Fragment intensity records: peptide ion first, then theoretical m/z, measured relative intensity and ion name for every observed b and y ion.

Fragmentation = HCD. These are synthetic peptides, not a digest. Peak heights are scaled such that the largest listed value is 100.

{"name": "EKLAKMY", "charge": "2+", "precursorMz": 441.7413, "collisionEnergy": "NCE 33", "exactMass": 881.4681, "mass_to_charge": [182.0812,258.1448,313.1216,313.1725,351.2044,371.2289,377.2200,441.2166,512.2537,625.3378,701.4014], "y": [100,13,32,8,4,21,20,47,40,41,11], "ann": ["y1","b2","y2","y5++","b6++","b3","y6++","y3","y4","y5","b6"]}

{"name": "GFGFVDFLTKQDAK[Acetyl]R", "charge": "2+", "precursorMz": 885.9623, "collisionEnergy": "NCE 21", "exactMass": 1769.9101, "mass_to_charge": [175.1190,409.1870,416.2616,623.2824,632.3383,659.3471,681.8724,783.9174,787.4421,883.4349,888.4897,1001.5738,1148.6422,1263.6692,1355.6631,1362.7375], "y": [35,29,95,30,33,91,36,99,35,41,100,87,83,98,73,26], "ann": ["y1","b4","y3","b6","y10++","y5","y11++","y13++","y6","b8","y7","y8","y9","y10","b12","y11"]}

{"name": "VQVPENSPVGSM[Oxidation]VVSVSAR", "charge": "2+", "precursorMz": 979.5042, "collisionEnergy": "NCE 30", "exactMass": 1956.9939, "mass_to_charge": [175.1190,228.1343,246.1561,327.2027,333.1881,432.2565,519.2885,602.8214,618.3569,646.3373,703.3588,717.4254,754.3730,816.4065,864.4608,865.9407,951.4928,1008.5143,1107.5826,1204.6354,1291.6675,1405.7104,1534.7529,1631.8058,1730.8741], "y": [4,90,4,17,18,6,24,15,9,5,3,6,4,100,4,26,7,27,4,53,13,9,4,26,1], "ann": ["y1","b2","y2","b3","y3","y4","y5","y12++","y6","y13++","y14++","y7","b7","y16++","y8","y17++","y9","y10","y11","y12","y13","y14","y15","y16","y17"]}

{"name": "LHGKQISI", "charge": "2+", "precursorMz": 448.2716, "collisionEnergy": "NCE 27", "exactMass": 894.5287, "mass_to_charge": [110.0706,132.1019,219.1339,251.1503,339.2083,382.7243,391.7296,564.3253,645.3930,677.4093,782.4519], "y": [9,20,32,54,11,20,100,13,49,17,7], "ann": ["H immonium","y1","y2","b2","b6++","b7++","y7++","b5","y6","b6","y7"]}

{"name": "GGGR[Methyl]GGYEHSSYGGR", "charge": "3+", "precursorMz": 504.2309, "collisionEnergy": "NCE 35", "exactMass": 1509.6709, "mass_to_charge": [115.0502,175.1190,289.1619,382.1777,443.2017,452.2252,456.2314,486.7177,530.2338,539.2573,585.2521,619.2947,626.2892,748.3373,763.3482,885.3962,892.3907], "y": [1,7,11,12,31,20,4,9,1,52,3,20,100,82,12,1,1], "ann": ["b2","y1","y3","y7++","b9++","y4","b6","b10++","b11++","y5","y11++","b7","y6","b8","y7","b9","y8"]}

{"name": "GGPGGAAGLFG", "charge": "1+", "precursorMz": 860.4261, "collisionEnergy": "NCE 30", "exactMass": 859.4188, "mass_to_charge": [212.1030,223.1077,269.1244,326.1459,397.1830,464.2504,468.2201,525.2416,592.3090,638.3256,746.3832,785.3940], "y": [18,32,21,21,100,13,81,44,14,58,40,30], "ann": ["b3","y2","b4","b5","b6","y5","b7","b8","y7","b9","y9","b10"]}

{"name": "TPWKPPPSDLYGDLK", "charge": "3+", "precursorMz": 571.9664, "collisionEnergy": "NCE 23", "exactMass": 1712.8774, "mass_to_charge": [147.1128,199.1077,260.1969,298.1579,354.1974,354.7000,385.1870,402.7238,432.2453,446.2398,503.7533,504.2558,513.2820,560.2953,595.3086,601.3086,641.8270,665.3561,708.3926,727.8512,758.3958,806.9221,823.4196,910.4517,1007.5044,1201.6100], "y": [14,32,77,9,23,5,9,18,9,14,18,9,14,32,32,59,5,14,9,100,77,14,14,18,14,18], "ann": ["y1","b2","y2","y5++","b6++","y6++","b3","b7++","y4","b8++","b9++","y9++","b4","b10++","y5","y11++","b11++","y12++","y6","b13++","y13++","y14++","y7","y8","y9","y11"]}

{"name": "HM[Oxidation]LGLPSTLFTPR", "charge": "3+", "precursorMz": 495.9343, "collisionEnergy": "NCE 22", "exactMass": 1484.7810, "mass_to_charge": [175.1190,228.1072,260.6476,272.1717,285.1016,317.1896,333.1756,367.7134,373.2194,376.6916,427.2155,455.2071,459.7558,483.7575,520.2878,568.2912,607.8156,633.3719,734.4196,752.3760,821.4516,853.4236,918.5043,966.5077], "y": [1,1,4,6,3,7,8,2,23,3,3,9,30,3,100,66,1,24,12,7,8,19,3,6], "ann": ["y1","b4++","y4++","y2","b2","y5++","b6++","y6++","y3","b7++","b8++","b4","y8++","b9++","y4","b5","b11++","y5","y6","b7","y7","b8","y8","b9"]}